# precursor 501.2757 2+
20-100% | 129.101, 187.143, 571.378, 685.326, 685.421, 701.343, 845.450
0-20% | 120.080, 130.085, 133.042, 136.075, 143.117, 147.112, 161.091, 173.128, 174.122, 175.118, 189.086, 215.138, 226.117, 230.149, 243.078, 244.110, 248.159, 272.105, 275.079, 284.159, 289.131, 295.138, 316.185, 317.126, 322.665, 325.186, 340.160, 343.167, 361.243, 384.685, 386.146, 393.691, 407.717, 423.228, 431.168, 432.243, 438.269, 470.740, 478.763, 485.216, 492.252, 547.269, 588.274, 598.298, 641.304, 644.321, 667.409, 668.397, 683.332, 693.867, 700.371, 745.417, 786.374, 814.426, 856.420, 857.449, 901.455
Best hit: [+57.0215]-VC[+57.0215]NPIITK (prob. 80%); or another sequence or form (prob. 20%)
Peak assignments: 129.10 is a1; 845.45 is y7; 685.42 is y6; 571.38 is y5; 187.14 is int(IT-CO); 215.14 is int(IT); 248.16 is y2; 289.13 is a2; 317.13 is b2; 361.24 is y3; 431.17 is b3; 147.11 is y1; 641.30 is b5; 325.19 is int(NPI); 230.15 is y2-H2O; 438.27 is int(NPII); 130.09 is y1-NH3; 485.22 is int(C[+57.0215]NPI); 275.08 is int(C[+57.0215]N); 133.04 is Imm-C(cam); 668.40 is y6-NH3; 423.23 is y7 2+; 667.41 is y6-H2O

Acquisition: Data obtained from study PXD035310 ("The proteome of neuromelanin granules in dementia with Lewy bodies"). The sample comes from Homo sapiens. Digest: trypsin. Instrument: Orbitrap Fusion Lumos (fragmentation by HCD).